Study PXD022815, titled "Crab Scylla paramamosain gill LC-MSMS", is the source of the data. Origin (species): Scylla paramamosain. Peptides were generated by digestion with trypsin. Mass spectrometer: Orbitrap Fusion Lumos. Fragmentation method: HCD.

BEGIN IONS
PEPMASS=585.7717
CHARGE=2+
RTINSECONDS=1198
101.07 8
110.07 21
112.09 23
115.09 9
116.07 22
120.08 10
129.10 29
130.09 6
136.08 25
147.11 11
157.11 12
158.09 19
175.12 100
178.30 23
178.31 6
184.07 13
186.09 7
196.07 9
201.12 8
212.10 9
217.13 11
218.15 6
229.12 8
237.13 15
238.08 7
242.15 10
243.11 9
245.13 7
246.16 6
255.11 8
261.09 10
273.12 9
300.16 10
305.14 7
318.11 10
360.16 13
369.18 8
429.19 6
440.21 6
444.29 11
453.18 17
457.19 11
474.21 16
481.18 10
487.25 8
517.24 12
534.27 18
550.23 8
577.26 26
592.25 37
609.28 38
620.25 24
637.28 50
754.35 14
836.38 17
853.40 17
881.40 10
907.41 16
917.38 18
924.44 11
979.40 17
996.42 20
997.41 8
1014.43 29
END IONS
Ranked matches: {"RPM[+31.9898]GYPFDR": "90%"}
Error: +0.1 ppm
What each peak is:
imm R-NH3	112.09
imm F	120.08
imm Y	136.08
y1-H2O+	157.11
y1-NH3+	158.09
y1+	175.12
internal PF-CO	217.13
b2-NH3+	237.13
internal PF	245.13
internal PM[+31.9898]	261.09
y2-NH3+	273.12
internal PM[+31.9898]G	318.11
internal PFD	360.16
b4-NH3+	457.19
b4+	474.21
internal PM[+31.9898]GY	481.18
y4-NH3+	517.24
y4+	534.27
prec-NH3++	577.26
a5+	609.28
b5-NH3+	620.25
b5+	637.28
y6+	754.35
a7+	853.40
b7+	881.40
y7+	917.38
b8-NH3+	979.40
b8+	996.42
y8-NH3+	997.41
y8+	1014.43